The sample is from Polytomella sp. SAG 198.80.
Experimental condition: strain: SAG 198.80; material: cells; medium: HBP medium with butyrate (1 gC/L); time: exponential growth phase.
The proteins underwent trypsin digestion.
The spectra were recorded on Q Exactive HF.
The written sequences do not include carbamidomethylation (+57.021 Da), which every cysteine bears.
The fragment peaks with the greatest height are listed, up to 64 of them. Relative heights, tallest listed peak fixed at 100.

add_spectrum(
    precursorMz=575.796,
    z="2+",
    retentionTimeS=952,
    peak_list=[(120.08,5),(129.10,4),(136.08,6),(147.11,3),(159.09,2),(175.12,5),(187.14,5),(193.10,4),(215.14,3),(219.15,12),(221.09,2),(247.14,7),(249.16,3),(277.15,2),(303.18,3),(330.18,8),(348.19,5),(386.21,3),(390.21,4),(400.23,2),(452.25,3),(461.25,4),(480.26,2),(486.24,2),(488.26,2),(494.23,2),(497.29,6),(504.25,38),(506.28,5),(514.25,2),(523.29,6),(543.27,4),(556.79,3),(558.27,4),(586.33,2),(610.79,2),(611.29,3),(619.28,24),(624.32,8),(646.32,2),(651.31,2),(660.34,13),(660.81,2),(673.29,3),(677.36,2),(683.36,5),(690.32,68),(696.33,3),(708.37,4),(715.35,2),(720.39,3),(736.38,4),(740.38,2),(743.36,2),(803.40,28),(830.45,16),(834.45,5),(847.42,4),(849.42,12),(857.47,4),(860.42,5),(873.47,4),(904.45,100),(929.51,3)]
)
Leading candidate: FVTIADGGAGSR
Certainty: very strong, 99%
Molecular formula: C49H79N15O17
Theoretical neutral mass: 1149.5778 Da
Matched intensity: 62%
Bonds covered: 7 of 11
Measured neutral mass: 1149.577 Da
Fragment ions: 120.08 imm F | 175.12 y1 | 187.14 TI-28 internal | 215.14 TI internal | 219.15 a2 | 247.14 b2 | 330.18 b3-18 | 348.19 b3 | 390.21 y4 | 486.24 y6-18 | 504.25 y6 | 619.28 y7 | 673.29 y8-17 | 690.32 y8 | 803.40 y9 | 904.45 y10